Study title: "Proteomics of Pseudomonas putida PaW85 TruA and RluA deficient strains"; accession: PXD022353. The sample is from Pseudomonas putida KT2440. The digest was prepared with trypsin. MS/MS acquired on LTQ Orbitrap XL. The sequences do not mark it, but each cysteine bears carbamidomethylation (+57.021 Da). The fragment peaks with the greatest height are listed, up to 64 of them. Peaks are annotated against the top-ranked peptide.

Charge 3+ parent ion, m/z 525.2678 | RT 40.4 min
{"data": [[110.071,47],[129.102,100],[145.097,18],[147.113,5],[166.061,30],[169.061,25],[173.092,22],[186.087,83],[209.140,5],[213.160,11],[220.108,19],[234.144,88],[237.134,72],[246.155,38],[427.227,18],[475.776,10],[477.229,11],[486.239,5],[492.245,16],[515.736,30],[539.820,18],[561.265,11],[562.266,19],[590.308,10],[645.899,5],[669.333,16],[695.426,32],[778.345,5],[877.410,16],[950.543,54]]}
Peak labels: {"y1-H2O": 129.102, "y2": 234.144, "b2": 237.134, "immonium H": 110.071, "y11++": 562.266, "b8++": 427.227, "y13++": 669.333, "y14+++": 492.245, "y5": 477.229, "y6": 590.308, "y1": 147.113, "a2": 209.140}
ID: VHTLHAGHMIAGDSK (firm, 99%)
Molecular formula: C67H108N22O20S | Calculated monoisotopic mass: 1572.7831 Da | Measured neutral mass: 1572.782 Da